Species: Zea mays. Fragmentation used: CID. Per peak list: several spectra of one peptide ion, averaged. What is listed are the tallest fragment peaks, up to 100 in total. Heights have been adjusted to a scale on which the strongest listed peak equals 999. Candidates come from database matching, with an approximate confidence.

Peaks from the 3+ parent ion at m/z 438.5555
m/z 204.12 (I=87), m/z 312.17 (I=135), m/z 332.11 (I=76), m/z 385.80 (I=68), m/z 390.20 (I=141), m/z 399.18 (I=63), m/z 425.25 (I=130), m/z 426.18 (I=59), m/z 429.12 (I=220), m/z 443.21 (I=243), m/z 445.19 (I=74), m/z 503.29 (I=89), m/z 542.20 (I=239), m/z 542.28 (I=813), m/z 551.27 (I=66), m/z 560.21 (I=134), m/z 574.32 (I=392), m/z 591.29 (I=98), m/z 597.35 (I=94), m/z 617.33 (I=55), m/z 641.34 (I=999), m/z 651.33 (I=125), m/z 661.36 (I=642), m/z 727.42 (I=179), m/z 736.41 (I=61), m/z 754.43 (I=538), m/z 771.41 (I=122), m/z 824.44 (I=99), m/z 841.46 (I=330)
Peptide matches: {"LDDESLVVMHR": "99%"}
Modified residues: none; Molecular formula: C55H92N16O19S; Share of listed intensity explained: 57%; Backbone bonds with an ion: 6 of 10; Order not fixed by the main ion series: L1-E4, H10-R11
Fragment matches:
- y2+, 312.17
- DES internal, 332.11
- y3-NH3+, 426.18
- y3+, 443.21
- DESL internal, 445.19
- b5-H2O+, 542.20
- y4+, 542.28
- b5+, 560.21
- y5+, 641.34
- y6+, 754.43
- y7+, 841.46